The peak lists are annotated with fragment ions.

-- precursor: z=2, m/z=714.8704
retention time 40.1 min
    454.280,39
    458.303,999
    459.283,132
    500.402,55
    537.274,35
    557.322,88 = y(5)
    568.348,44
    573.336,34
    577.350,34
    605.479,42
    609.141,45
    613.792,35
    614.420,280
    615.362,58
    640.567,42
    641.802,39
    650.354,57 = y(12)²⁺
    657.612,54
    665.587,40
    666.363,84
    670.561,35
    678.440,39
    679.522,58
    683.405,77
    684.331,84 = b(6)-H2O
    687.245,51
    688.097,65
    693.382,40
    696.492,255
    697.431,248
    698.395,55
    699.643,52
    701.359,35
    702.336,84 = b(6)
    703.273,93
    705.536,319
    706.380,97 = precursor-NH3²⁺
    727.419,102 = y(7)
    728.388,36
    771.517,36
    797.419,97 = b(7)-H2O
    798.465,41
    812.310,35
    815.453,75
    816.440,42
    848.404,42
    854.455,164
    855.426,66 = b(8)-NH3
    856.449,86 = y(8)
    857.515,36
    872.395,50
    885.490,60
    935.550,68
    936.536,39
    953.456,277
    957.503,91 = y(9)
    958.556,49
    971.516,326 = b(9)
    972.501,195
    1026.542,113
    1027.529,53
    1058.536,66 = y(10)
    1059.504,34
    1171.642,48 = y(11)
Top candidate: EQLTTELGVPADR 99%
PTMs: none; Theoretical neutral mass: 1427.7256 Da; Precursor mass error: +0.4 ppm; Matched intensity: 21%; Bonds covered: 8 of 12; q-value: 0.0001; Residues the ladder does not order: L7-G8, P10-R13

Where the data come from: The biological material was derived from Chlamydomonas reinhardtii. Conditions of this sample: run type: fraction series; material: whole cells; fraction: 50. Digest: trypsin. MS/MS fragmentation: CID.